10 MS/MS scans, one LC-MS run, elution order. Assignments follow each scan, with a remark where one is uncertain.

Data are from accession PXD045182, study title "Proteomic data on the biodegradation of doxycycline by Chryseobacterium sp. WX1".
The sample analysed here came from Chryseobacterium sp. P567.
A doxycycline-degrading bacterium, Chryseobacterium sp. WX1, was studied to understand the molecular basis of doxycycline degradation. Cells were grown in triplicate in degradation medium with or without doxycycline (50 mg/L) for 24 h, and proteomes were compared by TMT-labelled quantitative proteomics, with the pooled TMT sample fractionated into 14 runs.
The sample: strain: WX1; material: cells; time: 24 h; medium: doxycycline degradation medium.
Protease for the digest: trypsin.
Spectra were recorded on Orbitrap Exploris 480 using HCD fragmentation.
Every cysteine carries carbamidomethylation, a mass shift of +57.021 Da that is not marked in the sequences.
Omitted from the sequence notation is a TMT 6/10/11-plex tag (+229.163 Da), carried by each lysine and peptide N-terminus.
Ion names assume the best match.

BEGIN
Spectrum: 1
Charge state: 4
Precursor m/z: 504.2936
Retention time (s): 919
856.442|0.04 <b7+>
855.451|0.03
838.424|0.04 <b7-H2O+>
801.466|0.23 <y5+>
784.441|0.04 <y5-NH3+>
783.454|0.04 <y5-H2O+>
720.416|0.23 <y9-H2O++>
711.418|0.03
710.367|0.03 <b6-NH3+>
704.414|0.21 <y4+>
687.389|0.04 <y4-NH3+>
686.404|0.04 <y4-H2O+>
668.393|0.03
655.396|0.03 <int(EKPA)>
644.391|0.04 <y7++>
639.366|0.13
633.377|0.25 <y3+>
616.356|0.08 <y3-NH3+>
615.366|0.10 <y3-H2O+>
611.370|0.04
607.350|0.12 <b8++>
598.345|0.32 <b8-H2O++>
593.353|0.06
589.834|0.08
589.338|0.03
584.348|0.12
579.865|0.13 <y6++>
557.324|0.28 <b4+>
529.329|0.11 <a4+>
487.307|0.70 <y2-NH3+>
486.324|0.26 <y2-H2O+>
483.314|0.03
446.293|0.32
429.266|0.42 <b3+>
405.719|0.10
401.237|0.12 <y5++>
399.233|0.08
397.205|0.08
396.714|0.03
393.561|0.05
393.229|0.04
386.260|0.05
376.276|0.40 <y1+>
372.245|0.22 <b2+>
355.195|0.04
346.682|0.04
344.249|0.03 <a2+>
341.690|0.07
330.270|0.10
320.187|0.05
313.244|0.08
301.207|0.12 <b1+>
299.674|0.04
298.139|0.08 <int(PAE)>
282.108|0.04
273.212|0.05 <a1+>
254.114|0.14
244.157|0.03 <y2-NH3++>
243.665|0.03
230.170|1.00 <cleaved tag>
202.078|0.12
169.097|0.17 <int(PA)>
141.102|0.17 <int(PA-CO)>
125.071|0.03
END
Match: AAGQST[-18.0106]EKPAEQK
Estimated confidence: low, 50%
Alternatives: AAGQS[-18.0106]TEKPAEQK - very low, 35%
Precursor neutral mass: 2013.145 Da

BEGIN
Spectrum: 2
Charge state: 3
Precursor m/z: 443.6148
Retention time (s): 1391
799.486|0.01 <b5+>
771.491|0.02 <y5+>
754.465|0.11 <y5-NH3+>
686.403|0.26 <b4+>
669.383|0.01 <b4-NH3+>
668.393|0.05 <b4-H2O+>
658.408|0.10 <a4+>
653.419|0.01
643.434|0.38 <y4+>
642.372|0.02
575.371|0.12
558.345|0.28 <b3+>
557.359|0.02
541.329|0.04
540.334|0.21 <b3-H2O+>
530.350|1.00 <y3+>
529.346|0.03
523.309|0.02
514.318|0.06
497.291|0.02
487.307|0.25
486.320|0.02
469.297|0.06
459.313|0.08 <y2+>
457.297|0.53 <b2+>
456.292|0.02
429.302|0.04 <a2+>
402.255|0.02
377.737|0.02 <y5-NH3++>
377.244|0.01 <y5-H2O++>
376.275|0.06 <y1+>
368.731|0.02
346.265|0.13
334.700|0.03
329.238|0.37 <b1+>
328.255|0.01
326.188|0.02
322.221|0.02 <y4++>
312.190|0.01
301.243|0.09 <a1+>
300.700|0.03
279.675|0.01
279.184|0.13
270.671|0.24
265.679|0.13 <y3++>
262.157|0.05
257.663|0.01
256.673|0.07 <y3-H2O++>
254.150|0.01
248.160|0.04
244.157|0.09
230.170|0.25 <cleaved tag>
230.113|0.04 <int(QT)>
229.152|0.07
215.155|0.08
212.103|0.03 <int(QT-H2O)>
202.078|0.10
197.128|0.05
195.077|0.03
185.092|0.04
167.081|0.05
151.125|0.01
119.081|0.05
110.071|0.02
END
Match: VQTQLAT[-18.0106]K
Estimated confidence: fairly high, 90%
Alternatives: -
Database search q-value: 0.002; Precursor neutral mass: 1327.823 Da

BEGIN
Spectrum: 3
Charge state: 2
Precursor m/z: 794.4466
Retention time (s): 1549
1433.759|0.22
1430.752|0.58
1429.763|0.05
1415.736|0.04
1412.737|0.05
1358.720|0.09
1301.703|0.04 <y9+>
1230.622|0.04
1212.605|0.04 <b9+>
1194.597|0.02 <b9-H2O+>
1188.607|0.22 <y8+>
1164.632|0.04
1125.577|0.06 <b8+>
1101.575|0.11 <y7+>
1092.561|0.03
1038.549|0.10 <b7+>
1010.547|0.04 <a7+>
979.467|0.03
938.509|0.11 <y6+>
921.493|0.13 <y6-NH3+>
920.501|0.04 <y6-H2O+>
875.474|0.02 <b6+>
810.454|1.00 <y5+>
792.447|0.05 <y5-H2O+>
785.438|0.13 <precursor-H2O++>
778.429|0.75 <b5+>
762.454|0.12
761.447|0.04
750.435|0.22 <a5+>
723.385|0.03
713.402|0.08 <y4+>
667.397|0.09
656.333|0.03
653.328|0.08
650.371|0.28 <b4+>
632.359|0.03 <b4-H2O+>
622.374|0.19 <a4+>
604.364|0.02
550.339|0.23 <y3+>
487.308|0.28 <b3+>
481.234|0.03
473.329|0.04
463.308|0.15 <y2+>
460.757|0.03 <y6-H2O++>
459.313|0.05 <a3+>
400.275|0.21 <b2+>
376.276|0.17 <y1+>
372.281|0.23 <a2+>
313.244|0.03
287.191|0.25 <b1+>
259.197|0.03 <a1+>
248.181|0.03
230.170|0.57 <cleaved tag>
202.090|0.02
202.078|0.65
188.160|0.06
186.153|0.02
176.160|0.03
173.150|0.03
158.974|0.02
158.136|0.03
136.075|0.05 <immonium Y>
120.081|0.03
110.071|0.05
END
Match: GISYQPYSSK
Estimated confidence: low, 45%
Alternatives: GLSYQPYSSK - low, 45%
Precursor neutral mass: 1586.879 Da

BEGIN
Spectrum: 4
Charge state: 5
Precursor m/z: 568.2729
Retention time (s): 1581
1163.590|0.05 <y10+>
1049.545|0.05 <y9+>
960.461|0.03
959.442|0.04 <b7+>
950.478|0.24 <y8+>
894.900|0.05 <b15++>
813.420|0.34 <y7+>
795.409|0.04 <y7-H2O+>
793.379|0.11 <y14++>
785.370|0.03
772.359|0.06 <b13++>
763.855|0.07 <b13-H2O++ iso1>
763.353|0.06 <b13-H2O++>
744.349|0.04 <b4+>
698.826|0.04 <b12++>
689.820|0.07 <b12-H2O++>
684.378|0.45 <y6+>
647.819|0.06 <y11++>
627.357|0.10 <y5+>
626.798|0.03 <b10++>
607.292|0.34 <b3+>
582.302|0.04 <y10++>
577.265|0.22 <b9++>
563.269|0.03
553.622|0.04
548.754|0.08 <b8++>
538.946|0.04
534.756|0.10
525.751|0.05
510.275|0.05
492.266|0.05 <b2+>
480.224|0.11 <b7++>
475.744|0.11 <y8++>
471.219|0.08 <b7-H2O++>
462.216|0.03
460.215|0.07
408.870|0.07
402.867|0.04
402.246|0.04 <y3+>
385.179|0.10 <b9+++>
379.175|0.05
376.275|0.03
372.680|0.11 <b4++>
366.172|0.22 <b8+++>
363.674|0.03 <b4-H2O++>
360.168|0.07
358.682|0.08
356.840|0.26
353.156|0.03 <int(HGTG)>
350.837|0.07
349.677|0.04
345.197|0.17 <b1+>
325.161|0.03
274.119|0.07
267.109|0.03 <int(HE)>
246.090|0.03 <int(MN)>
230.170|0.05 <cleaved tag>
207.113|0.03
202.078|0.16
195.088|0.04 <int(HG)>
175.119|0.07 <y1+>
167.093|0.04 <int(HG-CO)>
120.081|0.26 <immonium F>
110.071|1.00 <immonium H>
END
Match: DFN[+0.9840]HGTGHGVGSFMNVHEGPQNIR
Estimated confidence: high, 99%
Alternatives: -
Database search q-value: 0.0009; Precursor neutral mass: 2836.328 Da

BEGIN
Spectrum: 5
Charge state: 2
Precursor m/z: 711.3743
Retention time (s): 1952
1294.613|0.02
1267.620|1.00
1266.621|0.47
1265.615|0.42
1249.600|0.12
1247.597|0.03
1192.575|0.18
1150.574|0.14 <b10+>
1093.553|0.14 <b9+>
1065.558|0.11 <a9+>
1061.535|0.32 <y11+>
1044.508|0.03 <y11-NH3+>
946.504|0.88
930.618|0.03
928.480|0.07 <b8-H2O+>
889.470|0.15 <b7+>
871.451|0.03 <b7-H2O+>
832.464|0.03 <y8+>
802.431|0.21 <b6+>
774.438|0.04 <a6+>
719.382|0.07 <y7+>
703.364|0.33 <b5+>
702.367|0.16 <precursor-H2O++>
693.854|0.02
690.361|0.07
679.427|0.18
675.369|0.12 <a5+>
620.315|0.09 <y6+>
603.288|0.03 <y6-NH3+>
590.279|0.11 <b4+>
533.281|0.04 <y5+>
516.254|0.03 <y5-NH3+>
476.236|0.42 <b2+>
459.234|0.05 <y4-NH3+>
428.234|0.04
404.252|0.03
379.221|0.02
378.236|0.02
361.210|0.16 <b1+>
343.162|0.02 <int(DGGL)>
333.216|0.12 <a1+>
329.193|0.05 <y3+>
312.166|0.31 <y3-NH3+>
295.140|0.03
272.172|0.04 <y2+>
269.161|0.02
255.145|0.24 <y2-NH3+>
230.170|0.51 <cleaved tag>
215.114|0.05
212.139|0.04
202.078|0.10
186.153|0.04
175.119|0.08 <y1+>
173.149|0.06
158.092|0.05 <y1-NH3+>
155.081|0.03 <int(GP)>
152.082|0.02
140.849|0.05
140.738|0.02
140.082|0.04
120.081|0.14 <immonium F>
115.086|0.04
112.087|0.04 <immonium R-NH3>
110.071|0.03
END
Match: MDGGLVSGFGPR
Estimated confidence: high, 99%
Alternatives: -
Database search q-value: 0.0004; Precursor neutral mass: 1420.734 Da

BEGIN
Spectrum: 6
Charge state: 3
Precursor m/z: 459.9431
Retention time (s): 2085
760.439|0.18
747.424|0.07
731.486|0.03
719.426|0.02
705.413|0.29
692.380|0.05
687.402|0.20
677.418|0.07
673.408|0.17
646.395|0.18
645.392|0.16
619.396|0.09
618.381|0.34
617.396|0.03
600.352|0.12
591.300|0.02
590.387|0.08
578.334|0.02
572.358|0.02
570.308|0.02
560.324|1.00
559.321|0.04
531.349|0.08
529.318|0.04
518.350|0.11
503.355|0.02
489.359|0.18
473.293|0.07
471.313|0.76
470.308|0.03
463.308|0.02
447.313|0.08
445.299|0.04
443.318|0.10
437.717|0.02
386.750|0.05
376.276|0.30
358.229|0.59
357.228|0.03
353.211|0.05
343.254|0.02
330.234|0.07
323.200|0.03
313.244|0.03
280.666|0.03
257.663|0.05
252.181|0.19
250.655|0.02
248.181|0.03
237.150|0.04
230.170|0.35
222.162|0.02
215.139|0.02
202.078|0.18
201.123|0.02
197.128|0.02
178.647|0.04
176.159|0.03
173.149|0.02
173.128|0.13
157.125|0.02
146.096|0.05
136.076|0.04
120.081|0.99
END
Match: unassigned
Precursor neutral mass: 1376.807 Da

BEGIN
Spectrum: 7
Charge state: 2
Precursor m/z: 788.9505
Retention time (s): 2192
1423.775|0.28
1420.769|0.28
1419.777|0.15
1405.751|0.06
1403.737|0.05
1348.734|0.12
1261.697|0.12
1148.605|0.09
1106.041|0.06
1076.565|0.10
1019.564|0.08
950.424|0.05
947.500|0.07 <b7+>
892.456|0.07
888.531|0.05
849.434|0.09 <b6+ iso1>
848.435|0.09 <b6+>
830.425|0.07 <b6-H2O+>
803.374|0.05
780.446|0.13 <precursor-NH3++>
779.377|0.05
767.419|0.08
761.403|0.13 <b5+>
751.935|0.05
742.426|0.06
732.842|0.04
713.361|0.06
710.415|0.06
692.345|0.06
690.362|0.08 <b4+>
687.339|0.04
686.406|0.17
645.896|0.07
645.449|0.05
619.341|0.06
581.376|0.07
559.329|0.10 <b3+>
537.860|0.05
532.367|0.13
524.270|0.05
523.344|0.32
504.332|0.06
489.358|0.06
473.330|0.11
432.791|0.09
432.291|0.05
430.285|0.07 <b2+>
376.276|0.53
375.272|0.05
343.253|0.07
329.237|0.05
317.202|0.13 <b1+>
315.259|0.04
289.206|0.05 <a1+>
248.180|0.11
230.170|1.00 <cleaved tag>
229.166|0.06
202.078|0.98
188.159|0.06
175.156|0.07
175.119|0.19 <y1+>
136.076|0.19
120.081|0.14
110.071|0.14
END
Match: SLEMASVQLITR
Estimated confidence: fairly high, 90%
Alternatives: -
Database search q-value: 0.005; Precursor neutral mass: 1575.886 Da

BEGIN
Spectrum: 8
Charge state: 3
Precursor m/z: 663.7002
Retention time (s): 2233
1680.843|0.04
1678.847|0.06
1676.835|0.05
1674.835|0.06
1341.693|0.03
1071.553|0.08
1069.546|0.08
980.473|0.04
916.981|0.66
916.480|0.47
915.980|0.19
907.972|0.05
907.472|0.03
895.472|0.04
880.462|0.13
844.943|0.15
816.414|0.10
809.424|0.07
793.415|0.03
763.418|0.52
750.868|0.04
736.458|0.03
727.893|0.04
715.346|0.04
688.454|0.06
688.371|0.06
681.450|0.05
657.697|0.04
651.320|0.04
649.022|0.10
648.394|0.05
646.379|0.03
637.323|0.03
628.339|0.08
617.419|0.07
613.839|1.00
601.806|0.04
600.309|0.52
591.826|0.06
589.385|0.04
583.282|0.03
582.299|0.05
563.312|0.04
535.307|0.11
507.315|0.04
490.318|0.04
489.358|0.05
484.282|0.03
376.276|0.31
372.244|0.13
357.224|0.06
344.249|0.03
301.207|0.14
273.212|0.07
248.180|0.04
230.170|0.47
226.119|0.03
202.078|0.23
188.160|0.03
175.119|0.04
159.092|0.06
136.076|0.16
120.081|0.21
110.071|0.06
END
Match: unknown
Precursor neutral mass: 1988.079 Da

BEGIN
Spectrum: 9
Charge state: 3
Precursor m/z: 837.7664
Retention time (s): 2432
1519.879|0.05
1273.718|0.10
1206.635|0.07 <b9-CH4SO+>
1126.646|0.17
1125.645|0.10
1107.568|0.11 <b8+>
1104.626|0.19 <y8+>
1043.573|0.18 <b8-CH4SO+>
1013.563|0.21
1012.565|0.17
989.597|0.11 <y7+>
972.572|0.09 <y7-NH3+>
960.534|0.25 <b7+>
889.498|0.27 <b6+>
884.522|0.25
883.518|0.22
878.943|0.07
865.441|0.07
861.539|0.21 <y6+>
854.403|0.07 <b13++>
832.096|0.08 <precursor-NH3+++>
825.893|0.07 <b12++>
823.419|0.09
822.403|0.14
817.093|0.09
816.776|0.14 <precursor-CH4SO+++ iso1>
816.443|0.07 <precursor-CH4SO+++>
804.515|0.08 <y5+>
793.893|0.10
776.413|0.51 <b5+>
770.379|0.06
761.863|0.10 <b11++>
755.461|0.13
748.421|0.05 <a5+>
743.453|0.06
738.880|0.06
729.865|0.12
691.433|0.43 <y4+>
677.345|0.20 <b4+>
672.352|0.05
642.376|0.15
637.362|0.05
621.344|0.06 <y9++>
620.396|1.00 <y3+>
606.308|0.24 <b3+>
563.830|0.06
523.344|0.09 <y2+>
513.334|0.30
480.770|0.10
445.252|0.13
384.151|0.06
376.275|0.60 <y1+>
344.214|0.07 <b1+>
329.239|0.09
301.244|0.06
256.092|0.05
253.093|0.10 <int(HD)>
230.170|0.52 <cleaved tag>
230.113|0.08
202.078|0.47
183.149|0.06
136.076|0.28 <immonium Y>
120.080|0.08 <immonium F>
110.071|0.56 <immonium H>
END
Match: NFDAVLAM[+15.9949]YHDQGLAPFK
Estimated confidence: fairly high, 90%
Alternatives: -
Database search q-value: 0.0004; Precursor neutral mass: 2510.277 Da

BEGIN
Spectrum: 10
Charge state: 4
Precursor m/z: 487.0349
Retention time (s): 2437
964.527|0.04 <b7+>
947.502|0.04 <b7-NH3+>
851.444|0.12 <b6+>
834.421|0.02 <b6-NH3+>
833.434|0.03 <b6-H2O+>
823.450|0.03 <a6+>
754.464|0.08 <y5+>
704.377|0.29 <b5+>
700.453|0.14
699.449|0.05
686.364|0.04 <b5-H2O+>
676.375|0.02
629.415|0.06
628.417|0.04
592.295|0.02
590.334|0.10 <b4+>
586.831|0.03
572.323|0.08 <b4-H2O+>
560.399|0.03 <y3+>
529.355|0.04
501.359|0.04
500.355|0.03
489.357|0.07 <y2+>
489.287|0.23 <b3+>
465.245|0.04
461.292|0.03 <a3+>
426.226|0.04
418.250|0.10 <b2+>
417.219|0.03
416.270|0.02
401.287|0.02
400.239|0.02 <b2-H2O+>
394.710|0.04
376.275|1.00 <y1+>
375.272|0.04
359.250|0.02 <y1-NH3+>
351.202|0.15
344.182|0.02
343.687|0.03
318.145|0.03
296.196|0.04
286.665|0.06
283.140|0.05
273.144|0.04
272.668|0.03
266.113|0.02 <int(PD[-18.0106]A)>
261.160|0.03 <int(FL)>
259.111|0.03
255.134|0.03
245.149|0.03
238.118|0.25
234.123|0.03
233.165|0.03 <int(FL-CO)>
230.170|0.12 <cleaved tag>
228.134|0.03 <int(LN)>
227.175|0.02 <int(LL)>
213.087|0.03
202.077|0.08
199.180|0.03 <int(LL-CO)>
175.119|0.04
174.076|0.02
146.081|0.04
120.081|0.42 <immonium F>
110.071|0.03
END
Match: TSATNFLLNPD[-18.0106]ALK
Estimated confidence: fairly high, 85%
Alternatives: other - very low, 15%
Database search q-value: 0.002; Precursor neutral mass: 1944.110 Da